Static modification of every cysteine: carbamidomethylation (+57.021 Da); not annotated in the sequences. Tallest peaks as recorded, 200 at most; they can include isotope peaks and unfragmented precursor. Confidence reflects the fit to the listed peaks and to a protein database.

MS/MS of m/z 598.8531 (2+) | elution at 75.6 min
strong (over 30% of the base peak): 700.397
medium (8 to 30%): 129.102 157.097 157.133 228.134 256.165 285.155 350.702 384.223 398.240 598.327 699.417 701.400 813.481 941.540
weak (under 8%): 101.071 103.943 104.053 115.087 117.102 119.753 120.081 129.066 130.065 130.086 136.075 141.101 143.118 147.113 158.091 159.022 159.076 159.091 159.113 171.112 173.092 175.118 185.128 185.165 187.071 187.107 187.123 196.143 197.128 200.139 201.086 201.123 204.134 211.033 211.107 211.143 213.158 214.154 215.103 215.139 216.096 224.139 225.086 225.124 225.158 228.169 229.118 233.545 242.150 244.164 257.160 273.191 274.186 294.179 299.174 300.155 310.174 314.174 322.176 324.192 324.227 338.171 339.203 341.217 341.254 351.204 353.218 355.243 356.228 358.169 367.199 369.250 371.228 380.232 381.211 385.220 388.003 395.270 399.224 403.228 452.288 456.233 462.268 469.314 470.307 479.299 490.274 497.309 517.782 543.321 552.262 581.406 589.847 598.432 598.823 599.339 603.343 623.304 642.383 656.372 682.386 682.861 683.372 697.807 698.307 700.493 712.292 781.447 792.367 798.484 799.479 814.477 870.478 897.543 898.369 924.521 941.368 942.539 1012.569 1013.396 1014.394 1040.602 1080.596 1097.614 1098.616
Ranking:
* VGVQLPTVEVR (prob. 0.99)
Formula: C53H93N15O16 | Matched intensity: 60% | Bond coverage: 8 of 10 | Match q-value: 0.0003 | Observed mass: 1195.692 Da | Order taken from the database: V1-G2, T7-V8
Annotated peaks: 175.118 is y1; 274.186 is y2; 403.228 is y3; 603.343 is y5; 700.397 is y6; 350.702 is y6(2+); 813.481 is y7; 941.540 is y8; 1040.602 is y9; 157.097 is b2; 256.165 is b3; 384.223 is b4; 497.309 is b5; 158.091 is y1-17; 257.160 is y2-17; 385.220 is y3-18; 682.386 is y6-18; 683.372 is y6-17; 398.240 is y7-18(2+); 924.521 is y8-17; 462.268 is y8-18(2+); 1080.596 is y10-17; 367.199 is b4-17; 479.299 is b5-18; 129.102 is a2; 228.169 is a3; 356.228 is a4; 469.314 is a5; 589.847 is prec-18(2+); 200.139 is int VQ-28; 201.123 is int TV; 211.107 is int VE-18; 211.143 is int LP; 214.154 is int QL-28; 228.134 is int VQ; 229.118 is int VE; 242.150 is int QL; 285.155 is int GVQ; 339.203 is int QLP; 341.217 is int VQL; 101.071 is imm(Q); 351.204 is y6(2+) 13C; 701.400 is y6 13C; 814.477 is y7 13C; 942.539 is y8 13C
Likely interfering peptide: LADVVGVTLGPR, charge 2, m/z 598.85; its peaks: 185.128 is b2; 300.155 is b3; 399.224 is b4; 543.321 is y5; 699.417 is y7; 798.484 is y8; 897.543 is y9; 1012.569 is y10

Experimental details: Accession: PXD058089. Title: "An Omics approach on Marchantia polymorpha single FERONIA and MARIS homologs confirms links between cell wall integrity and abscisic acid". Organism(s): Marchantia polymorpha. Conditions of this sample: run type: fraction series; material: thallus with rhizoids; pooled conditions: Tak-1, Tak-2, Mpfer-1, Mpmri-1; extract: strong cation exchange fractionation; fraction: SCX fraction 5. The peptides come from proteins digested with trypsin. The instrument was Q Exactive Plus, and the fragmentation method was HCD.